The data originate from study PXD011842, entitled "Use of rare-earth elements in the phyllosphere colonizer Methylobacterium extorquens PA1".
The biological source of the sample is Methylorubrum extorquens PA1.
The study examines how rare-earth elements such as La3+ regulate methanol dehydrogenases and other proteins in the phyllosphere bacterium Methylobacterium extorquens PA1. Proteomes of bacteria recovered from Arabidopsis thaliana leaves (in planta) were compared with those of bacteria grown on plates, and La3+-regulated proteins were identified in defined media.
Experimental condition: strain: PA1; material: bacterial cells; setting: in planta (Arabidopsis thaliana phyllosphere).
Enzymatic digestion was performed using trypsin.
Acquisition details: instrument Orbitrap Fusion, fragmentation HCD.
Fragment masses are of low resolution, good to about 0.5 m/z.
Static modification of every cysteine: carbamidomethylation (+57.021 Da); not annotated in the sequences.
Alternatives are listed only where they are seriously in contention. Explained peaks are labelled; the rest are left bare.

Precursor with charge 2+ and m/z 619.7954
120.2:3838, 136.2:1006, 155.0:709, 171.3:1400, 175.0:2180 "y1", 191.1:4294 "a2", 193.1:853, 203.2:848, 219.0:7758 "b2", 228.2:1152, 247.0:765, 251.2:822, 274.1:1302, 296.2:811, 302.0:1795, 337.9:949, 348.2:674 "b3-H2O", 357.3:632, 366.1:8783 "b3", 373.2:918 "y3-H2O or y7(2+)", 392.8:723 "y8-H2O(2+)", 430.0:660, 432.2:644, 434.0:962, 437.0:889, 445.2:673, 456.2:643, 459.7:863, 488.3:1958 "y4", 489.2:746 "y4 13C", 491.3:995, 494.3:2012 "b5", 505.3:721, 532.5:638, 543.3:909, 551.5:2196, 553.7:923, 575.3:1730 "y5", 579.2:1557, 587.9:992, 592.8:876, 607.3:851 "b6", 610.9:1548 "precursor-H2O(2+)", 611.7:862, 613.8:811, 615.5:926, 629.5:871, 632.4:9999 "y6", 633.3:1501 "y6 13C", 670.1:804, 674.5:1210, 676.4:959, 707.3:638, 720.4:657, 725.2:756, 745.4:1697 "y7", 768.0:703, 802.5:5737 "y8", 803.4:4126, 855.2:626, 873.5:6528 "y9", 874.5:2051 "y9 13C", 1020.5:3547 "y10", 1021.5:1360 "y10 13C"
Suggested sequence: M(ox)AFAGIGSPTDR
Posterior probability: 99%
Not ruled out: none
Mods: oxidation on M1; Chemical formula: C52H83N15O18S; Monoisotopic mass: 1237.5761 Da; Error: +0.1 ppm; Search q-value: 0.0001; Observed mass: 1237.576 Da; Stretches of unproven order: M1-A2, P9-D11